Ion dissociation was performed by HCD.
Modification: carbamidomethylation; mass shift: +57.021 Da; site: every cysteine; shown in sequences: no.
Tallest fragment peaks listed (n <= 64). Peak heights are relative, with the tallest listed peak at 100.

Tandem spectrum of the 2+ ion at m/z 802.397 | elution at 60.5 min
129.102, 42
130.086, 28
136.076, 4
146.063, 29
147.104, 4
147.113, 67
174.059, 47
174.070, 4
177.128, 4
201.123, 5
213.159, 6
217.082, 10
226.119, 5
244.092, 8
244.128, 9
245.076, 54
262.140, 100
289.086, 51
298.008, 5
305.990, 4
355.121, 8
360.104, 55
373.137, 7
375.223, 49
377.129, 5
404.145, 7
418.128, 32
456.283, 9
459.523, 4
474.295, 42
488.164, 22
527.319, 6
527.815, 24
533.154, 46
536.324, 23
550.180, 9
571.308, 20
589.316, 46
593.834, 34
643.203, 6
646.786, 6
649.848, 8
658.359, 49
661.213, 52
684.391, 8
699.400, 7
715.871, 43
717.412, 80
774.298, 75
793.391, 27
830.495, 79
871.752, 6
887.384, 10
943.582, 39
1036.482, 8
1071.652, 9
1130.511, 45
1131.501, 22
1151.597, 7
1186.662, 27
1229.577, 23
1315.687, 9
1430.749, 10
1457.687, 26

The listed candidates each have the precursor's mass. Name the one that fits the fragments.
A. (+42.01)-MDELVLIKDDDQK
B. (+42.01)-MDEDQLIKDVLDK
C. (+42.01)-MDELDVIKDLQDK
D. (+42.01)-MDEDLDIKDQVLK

B

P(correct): 99%
Ions assigned: 147.11 is y_1 +K, 262.14 is y_2 +D, 375.22 is y_3 +L, 474.30 is y_4 +V, 589.32 is y_5 +D, 717.41 is y_6 +K, 830.50 is y_7 +I, 943.58 is y_8 +L, 1071.65 is y_9 +Q, 536.32 is y_9^2, 1186.66 is y_10 +D, 593.83 is y_10^2, 658.36 is y_11^2 +E, 1430.75 is y_12 +D, 715.87 is y_12^2, 174.06 is b_1 +(+42.01)-M, 289.09 is b_2 +D, 418.13 is b_3 +E, 533.15 is b_4 +D, 661.21 is b_5 +Q, 774.30 is b_6 +L, 887.38 is b_7 +I, 1130.51 is b_9 +KD, 1229.58 is b_10 +V, 1457.69 is b_12 +LD, 129.10 is y_1-H2O, 130.09 is y_1-NH3, 244.13 is y_2-H2O, 456.28 is y_4-H2O, 571.31 is y_5-H2O, 699.40 is y_6-H2O, 527.32 is y_9-H2O^2, 527.82 is y_9-NH3^2, 649.85 is y_11-NH3^2, 643.20 is b_5-H2O, 146.06 is a_1, 793.39 is precursor-H2O^2, 213.16 is VL internal, 217.08 is DE-CO internal, 244.09 is DQ internal, 245.08 is DE internal, 360.10 is DED internal, 373.14 is EDQ internal, 488.16 is DEDQ internal